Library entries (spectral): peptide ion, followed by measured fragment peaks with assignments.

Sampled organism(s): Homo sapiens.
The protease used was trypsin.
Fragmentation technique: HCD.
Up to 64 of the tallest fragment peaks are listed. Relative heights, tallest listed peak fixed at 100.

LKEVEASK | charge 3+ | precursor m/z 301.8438
BEGIN PEAKS
129.066/6
129.103/100 y1-H2O
130.050/9
130.087/36 y1-NH3
147.113/53 y1
155.082/6
159.077/4 AS internal
183.077/5
183.113/14
195.113/6
198.124/3
199.109/6
201.124/6 EV-CO internal
211.108/6 EV-H2O internal
212.650/5
213.123/7
213.143/4
216.135/21 y2-H2O
221.655/53
229.119/5 EV internal
234.145/72 y2
240.135/21
241.118/7
242.187/16 b2
254.661/4
258.146/6 y5-H2O++
263.666/10
268.130/6
270.111/4
277.171/4
279.207/11
284.962/5
286.140/11
287.172/8 y3-H2O
305.183/75 y3
311.208/4
329.219/39
339.205/4 KEV-H2O internal
353.220/11 b3-H2O
357.215/6 KEV internal
358.161/4 EVE internal
371.230/25 b3
377.709/6
378.201/19
385.209/21
386.715/25 y7-H2O++
387.209/31 y7-NH3++
395.720/36 y7++
398.206/5
416.215/55 y4-H2O
434.226/26 y4
442.305/4 a4
455.252/5
458.265/4
470.299/10 b4
482.262/11
486.258/11 KEVE internal
497.273/6
533.294/17 y5
557.297/4
599.340/4 b5
626.317/9
644.327/21 y6-H2O
662.338/27 y6
END PEAKS
Assignment confidence: very high